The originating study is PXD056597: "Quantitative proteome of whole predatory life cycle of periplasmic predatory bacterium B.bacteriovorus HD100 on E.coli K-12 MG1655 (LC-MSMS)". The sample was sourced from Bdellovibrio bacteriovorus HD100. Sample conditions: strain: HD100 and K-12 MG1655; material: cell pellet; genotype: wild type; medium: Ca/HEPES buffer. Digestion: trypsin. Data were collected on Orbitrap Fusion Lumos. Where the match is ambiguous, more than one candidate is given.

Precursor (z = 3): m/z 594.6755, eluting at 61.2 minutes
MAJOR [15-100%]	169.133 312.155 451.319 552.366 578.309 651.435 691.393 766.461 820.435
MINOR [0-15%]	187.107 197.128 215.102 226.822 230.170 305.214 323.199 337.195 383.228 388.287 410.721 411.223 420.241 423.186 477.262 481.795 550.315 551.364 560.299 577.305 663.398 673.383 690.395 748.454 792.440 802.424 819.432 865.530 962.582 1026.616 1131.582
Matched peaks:
451.32 y1 +K(tmtpro)
552.37 y2 +T
651.44 y3 +V
766.46 y4 +D
865.53 y5 +V
962.58 y6 +P
481.80 y6^2
420.24 b1 +(tmtpro)-D
477.26 b2 +G
578.31 b3 +T
691.39 b4 +L
820.44 b5 +E
1131.58 b8 +PVD
748.45 y4-H2O
560.30 b3-H2O
673.38 b4-H2O
802.42 b5-H2O
550.32 a3
663.40 a4
792.44 a5
169.13 int. PV-CO
187.11 int. VD-CO
197.13 int. PV
215.10 int. VD
312.16 int. PVD
411.22 int. PVDV
305.21 tag ion
Top hit: (tmtpro)-DGTLEPVDVTK(tmtpro)
Reliability: secure, 99%
Modifications: a TMTpro tag on the N-terminus and a TMTpro tag on K11; Monoisotopic mass: 1781.0068 Da; Precursor error: -1.2 ppm; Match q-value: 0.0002; Source protein: Ribonucleoside-diphosphate reductase (nrdA, Q6MLM3); Residues: 15-25; Protein's organism: Bdellovibrio bacteriovorus; Residues the ladder does not order: none